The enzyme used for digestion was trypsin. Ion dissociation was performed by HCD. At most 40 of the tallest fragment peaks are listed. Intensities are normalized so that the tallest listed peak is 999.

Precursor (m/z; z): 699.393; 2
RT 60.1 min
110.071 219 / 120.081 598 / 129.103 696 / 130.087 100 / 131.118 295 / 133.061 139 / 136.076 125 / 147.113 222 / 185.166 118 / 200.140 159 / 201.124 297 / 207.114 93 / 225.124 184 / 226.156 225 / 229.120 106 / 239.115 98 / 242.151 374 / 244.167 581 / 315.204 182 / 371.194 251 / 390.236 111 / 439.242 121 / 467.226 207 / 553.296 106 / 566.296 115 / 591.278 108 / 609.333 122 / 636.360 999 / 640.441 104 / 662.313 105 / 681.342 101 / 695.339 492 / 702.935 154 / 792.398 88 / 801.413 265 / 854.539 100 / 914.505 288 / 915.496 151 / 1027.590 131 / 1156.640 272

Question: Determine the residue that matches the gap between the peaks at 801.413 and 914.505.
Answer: The gap is 113.092, which matches leucine or isoleucine (L/I), residue mass 113.084.

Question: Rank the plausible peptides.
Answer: LQEIITFYSGVK (0.99)

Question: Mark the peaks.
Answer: 147.11 = y1+; 390.24 = y4+; 553.30 = y5+; 801.41 = y7+; 914.51 = y8+; 1027.59 = y9+; 1156.64 = y10+; 242.15 = b2+; 371.19 = b3+; 129.10 = y1-H2O+; 130.09 = y1-NH3+; 225.12 = b2-NH3+; 120.08 = F immonium; 136.08 = Y immonium

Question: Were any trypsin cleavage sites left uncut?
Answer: None were missed.